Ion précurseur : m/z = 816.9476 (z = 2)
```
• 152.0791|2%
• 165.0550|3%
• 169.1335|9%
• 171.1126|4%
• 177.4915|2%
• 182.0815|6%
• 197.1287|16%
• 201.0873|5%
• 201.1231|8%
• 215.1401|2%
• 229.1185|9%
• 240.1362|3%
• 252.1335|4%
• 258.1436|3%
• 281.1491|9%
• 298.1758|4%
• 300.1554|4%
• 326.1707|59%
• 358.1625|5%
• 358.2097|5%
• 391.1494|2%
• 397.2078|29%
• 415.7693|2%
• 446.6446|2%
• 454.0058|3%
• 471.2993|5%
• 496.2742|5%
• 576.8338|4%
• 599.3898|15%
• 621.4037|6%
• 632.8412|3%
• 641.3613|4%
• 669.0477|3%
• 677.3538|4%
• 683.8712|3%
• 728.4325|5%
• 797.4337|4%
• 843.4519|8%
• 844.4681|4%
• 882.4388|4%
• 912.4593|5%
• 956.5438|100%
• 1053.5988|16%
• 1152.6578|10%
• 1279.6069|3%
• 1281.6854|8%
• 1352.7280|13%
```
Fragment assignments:
182.08: y(1)
281.15: y(2)
677.35: y(6)
229.12: b(2)
358.16: b(3)
843.45: b(7)
956.54: b(8)
1053.60: b(9)
1152.66: b(10)
576.83: b(10)^2+
1281.69: b(11)
641.36: b(11)^2+
1352.73: b(12)
632.84: b(11)-17^2+
201.12: a(2)
169.13: int. PV-28
171.11: int. AV
197.13: int. PV
201.09: int. EA
240.14: int. EK-18
258.14: int. EK
300.16: int. VEA
326.17: int. PVE
358.21: int. PFL
397.21: int. PVEA
471.30: int. PFLL
496.27: int. PVEAV
Putative peptide: DLEKPFLLPVEAVY (99%)
PTMs: none; Molecular formula: C79H121N15O22; Explained intensity: 82%; Bonds covered: 9 of 13; From protein: Elongation factor Tu, mitochondrial (TUFM, P49411); Organism: Homo sapiens; Precursor neutral mass: 1631.881 Da

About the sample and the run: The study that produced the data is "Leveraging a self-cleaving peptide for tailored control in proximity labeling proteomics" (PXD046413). The sample derives from Homo sapiens. Sample conditions: material: cells; extract: streptavidin pull-down of biotinylated proteins. The proteins underwent trypsin digestion. The instrument in this experiment was Q Exactive HF. Charge deconvolution was applied to those fragments whose charge was readable.